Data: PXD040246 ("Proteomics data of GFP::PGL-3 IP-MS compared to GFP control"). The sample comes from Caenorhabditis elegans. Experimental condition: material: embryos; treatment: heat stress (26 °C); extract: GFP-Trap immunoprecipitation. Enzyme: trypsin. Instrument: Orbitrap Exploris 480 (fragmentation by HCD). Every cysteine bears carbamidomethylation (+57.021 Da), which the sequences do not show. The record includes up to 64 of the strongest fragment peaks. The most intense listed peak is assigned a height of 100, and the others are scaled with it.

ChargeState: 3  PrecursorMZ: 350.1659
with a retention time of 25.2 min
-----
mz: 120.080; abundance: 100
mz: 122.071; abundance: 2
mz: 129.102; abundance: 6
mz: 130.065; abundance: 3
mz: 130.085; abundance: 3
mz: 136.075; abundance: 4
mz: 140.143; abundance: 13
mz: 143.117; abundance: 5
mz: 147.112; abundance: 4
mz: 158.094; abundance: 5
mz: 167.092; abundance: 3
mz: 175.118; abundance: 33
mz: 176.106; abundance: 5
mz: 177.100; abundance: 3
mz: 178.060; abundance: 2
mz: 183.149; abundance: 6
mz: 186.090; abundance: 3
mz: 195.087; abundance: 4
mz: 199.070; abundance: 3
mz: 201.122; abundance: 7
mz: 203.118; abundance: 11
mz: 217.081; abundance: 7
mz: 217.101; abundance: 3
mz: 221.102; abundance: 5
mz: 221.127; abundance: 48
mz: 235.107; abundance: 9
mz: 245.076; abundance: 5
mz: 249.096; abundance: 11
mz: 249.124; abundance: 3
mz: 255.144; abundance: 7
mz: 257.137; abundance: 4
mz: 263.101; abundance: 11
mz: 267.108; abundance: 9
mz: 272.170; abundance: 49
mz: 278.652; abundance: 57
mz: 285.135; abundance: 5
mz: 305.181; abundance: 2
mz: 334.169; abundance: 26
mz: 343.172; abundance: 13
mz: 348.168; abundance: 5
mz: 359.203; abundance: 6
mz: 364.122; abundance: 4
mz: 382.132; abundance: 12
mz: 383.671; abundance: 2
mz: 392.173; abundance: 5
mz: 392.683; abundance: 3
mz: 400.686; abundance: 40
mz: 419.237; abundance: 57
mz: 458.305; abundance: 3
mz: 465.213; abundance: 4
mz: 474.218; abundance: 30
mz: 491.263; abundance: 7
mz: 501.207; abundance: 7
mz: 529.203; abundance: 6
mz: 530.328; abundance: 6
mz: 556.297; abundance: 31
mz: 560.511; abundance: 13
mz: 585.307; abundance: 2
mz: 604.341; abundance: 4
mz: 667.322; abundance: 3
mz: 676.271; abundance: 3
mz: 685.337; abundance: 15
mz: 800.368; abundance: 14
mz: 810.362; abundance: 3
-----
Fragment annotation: 175.12 [y1 +R], 272.17 [y2 +P], 419.24 [y3 +F], 556.30 [y4 +H], 278.65 [y4++], 685.34 [y5 +E], 343.17 [y5++], 800.37 [y6 +D], 400.69 [y6++], 474.22 [y7++ +F], 249.12 [b2 +TF], 158.09 [y1-NH3], 255.14 [y2-NH3], 667.32 [y5-H2O], 334.17 [y5-H2O++], 392.17 [y6-NH3++], 465.21 [y7-H2O++], 221.13 [a2], 217.08 [internal-DE-CO], 235.11 [internal-FD-CO], 245.08 [internal-DE], 249.10 [internal-EH-H2O], 257.14 [internal-HF-CO], 263.10 [internal-FD], 267.11 [internal-EH], 285.14 [internal-HF], 364.12 [internal-DEH-H2O], 382.13 [internal-DEH], 529.20 [internal-FDEH], 120.08 [imm F]
Sequences that fit:
  TFDEHFPR	confident
Elemental formula: C48H65N13O14; Calculated monoisotopic mass: 1047.4774 Da; Explained intensity: 80%; Backbone bonds with an ion: 7 of 7; Species: Caenorhabditis elegans; Measured neutral mass: 1047.476 Da; Order not fixed by the main ion series: none